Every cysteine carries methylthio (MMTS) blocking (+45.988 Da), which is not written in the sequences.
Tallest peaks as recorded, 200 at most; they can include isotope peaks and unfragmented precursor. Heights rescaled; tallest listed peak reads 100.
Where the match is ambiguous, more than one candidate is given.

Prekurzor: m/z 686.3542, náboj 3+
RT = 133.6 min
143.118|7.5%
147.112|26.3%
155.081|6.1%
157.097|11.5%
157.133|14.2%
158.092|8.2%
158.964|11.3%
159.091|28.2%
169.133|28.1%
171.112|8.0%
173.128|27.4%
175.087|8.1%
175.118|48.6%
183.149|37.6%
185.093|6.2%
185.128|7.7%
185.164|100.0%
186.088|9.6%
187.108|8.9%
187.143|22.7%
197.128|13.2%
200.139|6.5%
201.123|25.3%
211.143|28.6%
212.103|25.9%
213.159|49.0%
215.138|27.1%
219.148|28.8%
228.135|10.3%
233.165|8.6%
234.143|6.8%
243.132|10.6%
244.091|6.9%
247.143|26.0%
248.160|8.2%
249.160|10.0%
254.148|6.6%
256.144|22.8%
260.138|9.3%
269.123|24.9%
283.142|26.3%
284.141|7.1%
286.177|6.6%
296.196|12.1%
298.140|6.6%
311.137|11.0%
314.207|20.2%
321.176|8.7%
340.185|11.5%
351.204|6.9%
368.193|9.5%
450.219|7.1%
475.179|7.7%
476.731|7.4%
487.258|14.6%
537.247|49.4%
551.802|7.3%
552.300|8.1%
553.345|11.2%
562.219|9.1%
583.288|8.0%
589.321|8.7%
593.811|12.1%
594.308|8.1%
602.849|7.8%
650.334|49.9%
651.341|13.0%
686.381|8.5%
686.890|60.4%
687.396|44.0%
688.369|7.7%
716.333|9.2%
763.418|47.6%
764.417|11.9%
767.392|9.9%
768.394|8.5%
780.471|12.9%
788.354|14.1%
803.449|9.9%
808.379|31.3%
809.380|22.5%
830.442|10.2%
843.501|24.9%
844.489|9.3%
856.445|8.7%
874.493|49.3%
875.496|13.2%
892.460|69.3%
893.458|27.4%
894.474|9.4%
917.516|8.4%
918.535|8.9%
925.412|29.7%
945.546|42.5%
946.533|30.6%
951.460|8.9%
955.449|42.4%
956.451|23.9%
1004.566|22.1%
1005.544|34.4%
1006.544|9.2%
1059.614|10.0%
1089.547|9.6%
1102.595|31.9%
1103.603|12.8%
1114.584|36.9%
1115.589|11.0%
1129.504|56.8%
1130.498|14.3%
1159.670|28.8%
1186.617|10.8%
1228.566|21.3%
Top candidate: KKSDAYDFPLEIISESSK, probability 0.99
Molecular formula: C92H145N21O32; Calculated mass: 2056.0365 Da; Share of listed intensity explained: 27%; Bond coverage: 11 of 17; Protein: COPII coat assembly protein SEC16 (SEC16, P48415)
Marked peaks: y1 = 147.112, y2 = 234.143, internal-IIS-18 = 296.196, internal-IIS = 314.207, y3 = 321.176, internal-PLE = 340.185, y4 = 450.219, y5 = 537.247, y10^2+ = 551.802, y10^2+ M+1 = 552.300, y6 = 650.334, y6 M+1 = 651.341, y7 = 763.418, y7 M+1 = 764.417, b7 = 808.379, b7 M+1 = 809.380, y8 = 892.460, y8 M+1 = 893.458, b8 = 955.449, b8 M+1 = 956.451, y9 = 1005.544, y9 M+1 = 1006.544, y10 = 1102.595, y10 M+1 = 1103.603

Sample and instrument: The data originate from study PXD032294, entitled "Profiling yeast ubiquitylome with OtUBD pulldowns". Sample species: Saccharomyces cerevisiae. Sample conditions: material: whole cell lysate, affinity pulldown eluate; medium: YPD; time: mid-exponential phase. Protein digestion was performed with trypsin. Which instrument? Q Exactive.